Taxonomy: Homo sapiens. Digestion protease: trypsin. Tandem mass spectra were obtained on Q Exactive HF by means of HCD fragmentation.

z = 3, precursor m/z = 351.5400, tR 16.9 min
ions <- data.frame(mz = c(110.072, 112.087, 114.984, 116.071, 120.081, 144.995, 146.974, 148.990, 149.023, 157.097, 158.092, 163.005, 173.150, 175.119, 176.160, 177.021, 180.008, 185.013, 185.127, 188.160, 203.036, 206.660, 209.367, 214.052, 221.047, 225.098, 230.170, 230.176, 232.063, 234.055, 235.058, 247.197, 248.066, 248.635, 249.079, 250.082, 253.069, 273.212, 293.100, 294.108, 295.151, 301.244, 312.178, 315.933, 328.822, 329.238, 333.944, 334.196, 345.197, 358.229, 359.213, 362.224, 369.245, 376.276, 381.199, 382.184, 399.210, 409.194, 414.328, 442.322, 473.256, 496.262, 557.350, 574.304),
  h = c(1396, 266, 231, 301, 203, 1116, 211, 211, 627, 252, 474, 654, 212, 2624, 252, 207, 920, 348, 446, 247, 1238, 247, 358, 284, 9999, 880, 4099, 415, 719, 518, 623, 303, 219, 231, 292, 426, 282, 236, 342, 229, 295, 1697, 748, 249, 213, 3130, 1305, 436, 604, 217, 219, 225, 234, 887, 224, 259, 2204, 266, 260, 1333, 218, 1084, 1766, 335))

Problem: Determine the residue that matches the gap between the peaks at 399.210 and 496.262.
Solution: gap=97.052; residue=proline (P); residue mass=97.053

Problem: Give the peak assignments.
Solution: [(175.119, "y1 +R"), (312.178, "y2 +H"), (399.210, "y3 +S"), (496.262, "y4 +P"), (248.635, "y4++"), (329.238, "b1 +[TMT6plex]-V"), (442.322, "b2 +L"), (557.350, "b3 +D"), (158.092, "y1-NH3"), (295.151, "y2-NH3"), (381.199, "y3-H2O"), (382.184, "y3-NH3"), (301.244, "a1"), (414.328, "a2"), (110.072, "immonium H"), (112.087, "immonium R-NH3"), (230.170, "tag ion")]

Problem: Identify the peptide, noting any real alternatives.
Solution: [TMT6plex]-VLDPSHR [near certain]

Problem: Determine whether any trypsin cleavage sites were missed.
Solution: Count: 0.

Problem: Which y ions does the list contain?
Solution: y1, y2, y3 and y4.

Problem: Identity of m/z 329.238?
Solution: The peak at m/z 329.238 is assigned to b1, which represents the first residue (V), charge 1+.